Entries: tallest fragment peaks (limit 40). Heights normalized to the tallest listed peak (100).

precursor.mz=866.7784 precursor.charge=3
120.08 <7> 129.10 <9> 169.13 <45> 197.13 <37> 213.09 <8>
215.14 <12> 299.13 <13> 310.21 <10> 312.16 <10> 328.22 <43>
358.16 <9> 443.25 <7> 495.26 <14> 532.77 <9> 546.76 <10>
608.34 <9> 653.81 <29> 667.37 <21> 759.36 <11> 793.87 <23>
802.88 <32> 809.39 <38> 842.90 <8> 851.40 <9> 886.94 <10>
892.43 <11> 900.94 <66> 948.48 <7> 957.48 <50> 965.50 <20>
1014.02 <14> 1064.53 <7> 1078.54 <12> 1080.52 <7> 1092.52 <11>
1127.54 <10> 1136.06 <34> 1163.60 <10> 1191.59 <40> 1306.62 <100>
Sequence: LGSHREEPWVDPNSPVLLEDPVL (0.99)
Error: +0.3 ppm; Bond coverage: 12 of 22; Residues whose order the peaks leave open: L1-E7, P8-W9, P12-N13, P21-L23
Peak identities: 169.13 (int(PV-CO)), 197.13 (int(PV)), 213.09 (int(DP)), 299.13 (int(PNS)), 310.21 (y3-H2O), 312.16 (int(VDP)), 328.22 (y3), 358.16 (int(LED)), 443.25 (y4), 495.26 (int(PNSPV)), 546.76 (b9^2+), 608.34 (int(PNSPVL)), 653.81 (b11^2+), 667.37 (y6-H2O), 759.36 (b13^2+), 793.87 (b14-H2O^2+), 802.88 (b14^2+), 809.39 (b7), 842.90 (b15-NH3^2+), 851.40 (b15^2+), 892.43 (b16-NH3^2+), 900.94 (b16^2+), 948.48 (b17-H2O^2+), 957.48 (b17^2+), 1014.02 (b18^2+), 1064.53 (a9), 1078.54 (b19^2+), 1092.52 (b9), 1127.54 (b20-NH3^2+), 1136.06 (b20^2+), 1163.60 (a10), 1191.59 (b10), 1306.62 (b11)

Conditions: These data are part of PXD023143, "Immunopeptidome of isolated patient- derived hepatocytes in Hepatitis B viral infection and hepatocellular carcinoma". Source organism: Homo sapiens. Sample conditions: extract: HLA-I bound peptides (immunoprecipitation). Digestion: none; peptides measured without protease treatment. Spectra were acquired by HCD fragmentation; the instrument was Orbitrap Fusion Lumos.